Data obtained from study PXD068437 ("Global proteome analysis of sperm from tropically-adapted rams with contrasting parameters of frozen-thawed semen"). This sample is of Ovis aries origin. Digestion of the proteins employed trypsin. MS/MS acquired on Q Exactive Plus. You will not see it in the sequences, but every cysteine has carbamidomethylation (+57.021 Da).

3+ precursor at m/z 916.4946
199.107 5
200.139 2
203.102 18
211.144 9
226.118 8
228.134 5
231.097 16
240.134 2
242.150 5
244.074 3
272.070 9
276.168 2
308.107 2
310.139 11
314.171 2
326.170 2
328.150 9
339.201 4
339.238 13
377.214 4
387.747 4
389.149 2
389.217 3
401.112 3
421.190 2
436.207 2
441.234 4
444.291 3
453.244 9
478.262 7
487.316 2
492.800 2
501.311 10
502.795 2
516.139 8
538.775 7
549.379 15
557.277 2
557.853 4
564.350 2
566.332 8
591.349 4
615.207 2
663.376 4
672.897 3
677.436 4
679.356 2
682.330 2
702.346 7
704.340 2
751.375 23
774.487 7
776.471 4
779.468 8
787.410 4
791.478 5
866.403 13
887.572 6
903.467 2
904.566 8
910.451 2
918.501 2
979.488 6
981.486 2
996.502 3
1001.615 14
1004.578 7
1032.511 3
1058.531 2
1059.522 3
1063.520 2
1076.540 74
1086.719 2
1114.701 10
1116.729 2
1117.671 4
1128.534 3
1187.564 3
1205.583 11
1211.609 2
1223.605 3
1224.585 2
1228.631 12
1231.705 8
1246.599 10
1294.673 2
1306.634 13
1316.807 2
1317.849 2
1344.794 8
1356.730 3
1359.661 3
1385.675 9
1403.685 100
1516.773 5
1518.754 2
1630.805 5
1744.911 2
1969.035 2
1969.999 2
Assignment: TEPIKPIPQLNLPTEPLDCLTTTR [0.99]
Modified residues: only the fixed ones
Elemental formula: C121H203N31O39S
Calculated mass: 2746.4575 Da
Precursor error: +1.6 ppm
Source protein: Stabilizer of axonemal microtubules 1 (JEQ12_009204, A0A836AFM1)
Location: 354-377
Protein's organism: Ovis aries
Observed mass: 2746.462 Da
Residues whose order the peaks leave open: T1-E2, K5-I7, P8-Q9, T23-R24
Peak assignments: 199.11 PT internal, 200.14 LN-CO internal, 203.10 a2, 211.14 PI internal, 226.12 PQ internal, 228.13 LN internal, 231.10 b2, 242.15 QL internal, 276.17 y2, 310.14 b3-H2O, 326.17 PLD internal, 328.15 b3, 339.20 IPQ internal, 339.24 PIK internal, 377.21 y3, 389.15 LDC internal, 441.23 b4, 453.24 PQLN internal, 478.26 y4, 502.80 b9^2+, 538.78 y9^2+, 549.38 PIKPI internal, 566.33 PQLNL internal, 591.35 y5, 672.90 b12^2+, 702.35 y12^2+, 751.38 y6, 779.47 b7, 866.40 y7, 979.49 y8, 1004.58 b9, 1058.53 y9-H2O, 1059.52 y9-NH3, 1076.54 y9, 1117.67 b10, 1187.56 y10-H2O, 1205.58 y10, 1231.71 b11, 1306.63 y11, 1344.79 b12, 1385.68 y12-H2O, 1403.69 y12, 1516.77 y13, 1630.81 y14